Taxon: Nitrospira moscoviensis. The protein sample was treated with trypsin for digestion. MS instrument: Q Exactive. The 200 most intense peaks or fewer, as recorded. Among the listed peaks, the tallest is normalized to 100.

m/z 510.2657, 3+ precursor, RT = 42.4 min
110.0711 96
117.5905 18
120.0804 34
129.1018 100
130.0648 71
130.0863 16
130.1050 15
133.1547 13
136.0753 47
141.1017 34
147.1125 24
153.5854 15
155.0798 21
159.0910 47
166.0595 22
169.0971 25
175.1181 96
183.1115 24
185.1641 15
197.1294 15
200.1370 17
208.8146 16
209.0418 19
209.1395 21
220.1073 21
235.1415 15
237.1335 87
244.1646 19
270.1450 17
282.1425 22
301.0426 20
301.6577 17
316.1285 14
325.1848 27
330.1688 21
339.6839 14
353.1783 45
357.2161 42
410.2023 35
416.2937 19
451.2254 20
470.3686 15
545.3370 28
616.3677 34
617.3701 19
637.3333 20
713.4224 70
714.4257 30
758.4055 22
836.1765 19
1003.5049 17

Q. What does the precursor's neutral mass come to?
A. The expression (m/z − 1.00728) × 3 evaluates to 1527.775 Da.

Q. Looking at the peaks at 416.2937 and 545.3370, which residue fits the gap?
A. A difference of 129.0433 is observed; it matches glutamate (E), residue mass 129.0426.

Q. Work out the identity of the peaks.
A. 175.1181 [y1] | 416.2937 [y3] | 545.3370 [y4] | 616.3677 [y5] | 713.4224 [y6] | 357.2161 [y6^2] | 237.1335 [b2] | 200.1370 [y3-NH3^2] | 209.1395 [a2] | 141.1017 [internal PA-CO] | 169.0971 [internal PA] | 316.1285 [internal WE] | 110.0711 [imm. H] | 136.0753 [imm. Y] | 159.0910 [imm. W] | 617.3701 [y5 iso1] | 714.4257 [y6 iso1]

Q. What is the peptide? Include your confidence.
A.
1. VHYTWEPAELKR [99%]